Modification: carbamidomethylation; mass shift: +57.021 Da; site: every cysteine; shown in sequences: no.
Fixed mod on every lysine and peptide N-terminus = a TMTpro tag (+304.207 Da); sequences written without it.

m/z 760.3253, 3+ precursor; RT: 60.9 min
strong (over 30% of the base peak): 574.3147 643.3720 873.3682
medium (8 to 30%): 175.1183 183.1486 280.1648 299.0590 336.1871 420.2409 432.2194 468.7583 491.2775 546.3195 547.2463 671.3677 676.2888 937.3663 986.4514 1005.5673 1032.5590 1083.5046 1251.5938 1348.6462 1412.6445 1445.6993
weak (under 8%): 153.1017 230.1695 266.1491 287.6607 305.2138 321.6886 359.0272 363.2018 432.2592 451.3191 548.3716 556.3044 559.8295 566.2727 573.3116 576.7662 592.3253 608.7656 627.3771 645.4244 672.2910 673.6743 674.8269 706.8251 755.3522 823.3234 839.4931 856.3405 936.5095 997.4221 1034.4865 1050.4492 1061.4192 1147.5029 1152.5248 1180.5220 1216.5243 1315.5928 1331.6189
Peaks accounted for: [(175.12, "y1"), (305.21, "intact tag"), (420.24, "b1"), (432.22, "y3"), (491.28, "b2"), (547.25, "y4"), (574.31, "b3-H3PO4"), (608.77, "y10-H3PO4(2+)"), (671.37, "b4-H3PO4"), (672.29, "b3"), (676.29, "y5"), (706.83, "y12-H3PO4(2+)"), (755.35, "y13-H3PO4(2+)"), (823.32, "y6"), (873.37, "y7-CH4SO"), (937.37, "y7"), (986.45, "y8-CH4SO"), (1034.49, "b7-H3PO4"), (1050.45, "y8"), (1083.50, "y9-CH4SO"), (1147.50, "y9"), (1216.52, "y10-H3PO4"), (1315.59, "y11-H3PO4"), (1412.64, "y12-H3PO4")]
Sequences that fit:
1. DAT[Phospho]PPVS[Phospho]PINM[Oxidation]EDQER - high
Intensity explained: 46%; Backbone bonds with an ion: 11 of 15; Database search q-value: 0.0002; Protein: Transcription factor JunB (Junb, P09450); Protein positions: 250-265; Organism: Mus musculus; Precursor neutral mass: 2277.954 Da; Order not shown by the fragments: P4-S7, Q14-E15

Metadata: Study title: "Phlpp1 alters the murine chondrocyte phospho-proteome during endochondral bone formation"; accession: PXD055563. Sample from Mus musculus. The sample: material: chondrocytes; extract: phosphopeptide enriched (Fe-NTA); fraction: 08. Proteolytic enzyme: trypsin. MS instrument: Orbitrap Fusion Lumos.